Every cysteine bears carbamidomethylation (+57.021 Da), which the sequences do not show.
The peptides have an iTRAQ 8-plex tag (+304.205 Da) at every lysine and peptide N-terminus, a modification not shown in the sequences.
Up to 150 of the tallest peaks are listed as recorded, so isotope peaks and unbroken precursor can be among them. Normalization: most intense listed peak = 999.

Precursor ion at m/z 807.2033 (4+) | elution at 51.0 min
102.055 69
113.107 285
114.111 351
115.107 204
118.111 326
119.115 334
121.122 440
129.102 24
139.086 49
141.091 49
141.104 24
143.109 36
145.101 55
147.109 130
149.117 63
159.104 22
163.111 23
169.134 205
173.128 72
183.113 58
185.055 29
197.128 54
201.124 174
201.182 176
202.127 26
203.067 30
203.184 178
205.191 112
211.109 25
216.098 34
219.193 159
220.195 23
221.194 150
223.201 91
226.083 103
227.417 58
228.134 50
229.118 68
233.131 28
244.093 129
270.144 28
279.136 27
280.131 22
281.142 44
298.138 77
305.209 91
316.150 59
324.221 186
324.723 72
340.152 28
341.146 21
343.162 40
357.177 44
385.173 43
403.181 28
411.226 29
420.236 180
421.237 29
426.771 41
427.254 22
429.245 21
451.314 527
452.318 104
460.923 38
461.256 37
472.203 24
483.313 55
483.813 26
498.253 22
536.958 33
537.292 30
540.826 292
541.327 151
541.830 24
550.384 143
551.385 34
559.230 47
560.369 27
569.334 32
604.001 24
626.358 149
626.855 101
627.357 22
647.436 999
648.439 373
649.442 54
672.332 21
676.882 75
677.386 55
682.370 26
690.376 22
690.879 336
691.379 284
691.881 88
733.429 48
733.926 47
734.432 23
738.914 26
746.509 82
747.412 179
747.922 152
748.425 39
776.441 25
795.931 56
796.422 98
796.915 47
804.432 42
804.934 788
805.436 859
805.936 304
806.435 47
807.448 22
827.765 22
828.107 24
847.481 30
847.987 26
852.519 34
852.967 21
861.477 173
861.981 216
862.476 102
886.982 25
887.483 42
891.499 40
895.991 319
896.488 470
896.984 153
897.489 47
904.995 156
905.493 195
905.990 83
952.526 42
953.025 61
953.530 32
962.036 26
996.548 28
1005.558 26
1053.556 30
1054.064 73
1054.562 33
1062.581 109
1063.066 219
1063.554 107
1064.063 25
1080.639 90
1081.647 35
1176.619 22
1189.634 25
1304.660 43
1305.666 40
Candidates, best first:
1. DKLDGNELDLSLSDLNEVPVK, very strong
PTMs: only the fixed ones; Mass error: -2.1 ppm; Matched intensity: 78%; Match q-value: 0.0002; Species: Capra hircus; Residues whose order the peaks leave open: L12-E17
Matched peaks: 647.436 y3, 805.436 b9 2+ iso1, 804.934 b9 2+, 451.314 y1, 896.488 b11-NH3 2+, 121.122 tag reporter, 648.439 y3 iso1, 114.111 tag reporter, 690.879 b7 2+, 119.115 tag reporter, 118.111 tag reporter, 895.991 b11-H2O 2+, 805.936 b9 2+ iso2, 540.826 b4 2+, 113.107 tag reporter, 691.379 b7 2+ iso1, 861.981 b10 2+ iso1, 169.134 int. VP-CO, 115.107 tag reporter, 905.493 b11 2+ iso1, 324.221 y3 2+, 420.236 b1, 747.412 b8 2+, 201.124 int. LS, 861.477 b10 2+, 904.995 b11 2+, 896.984 b11-NH3 2+ iso1, 541.327 b4 2+ iso1, 626.358 b6 2+, 550.384 y2, 244.093 int. NE, 452.318 y1 iso1, 226.083 int. NE-H2O, 862.476 b10 2+ iso2, 626.855 b6 2+ iso1, 796.422 b9-NH3 2+, 305.209 tag ion, 1080.639 b4, 691.881 b7 2+ iso2, 905.990 b11 2+ iso2, 746.509 y4, 298.138 int. DLS-H2O, 1054.064 b14-H2O 2+ iso1, 324.723 y3 2+ iso1, 173.128 int. LS-CO, 102.055 Imm-E, 229.118 int. LD, 953.025 b12-NH3 2+, 316.150 int. DLS, 183.113 int. LS-H2O, 795.931 b9-H2O 2+, 483.313 b3 2+, 649.442 y3 iso2, 197.128 int. VP, 228.134 int. LN, 806.435 b9 2+ iso3, 897.489 b11-NH3 2+ iso2, 357.177 int. NEL, 952.526 b12-H2O 2+, 426.771 b2 2+, 1081.647 b4 iso1, 216.098 int. NE-CO, 551.385 y2 iso1, 1054.562 b14-H2O 2+ iso2, 569.334 b5 2+, 953.530 b12-NH3 2+ iso1, 1053.556 b14-H2O 2+, 203.067 int. SD, 421.237 b1 iso1, 185.055 int. SD-H2O, 403.181 int. SLSD, 996.548 b13-NH3 2+, 483.813 b3 2+ iso1, 738.914 b8-NH3 2+, 682.370 b7-NH3 2+, 202.127 int. LS iso1, 541.830 b4 2+ iso2, 472.203 int. NELD, 627.357 b6 2+ iso2, 852.967 b10-NH3 2+

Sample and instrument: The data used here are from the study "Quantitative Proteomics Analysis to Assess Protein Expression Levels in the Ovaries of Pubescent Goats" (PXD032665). Biological source: Capra hircus. Conditions of this sample: strain: Anhui white goat; material: ovary; itraq mix: prepubertal and pubertal ovaries. The enzyme used for digestion was trypsin. MS used: Q Exactive HF.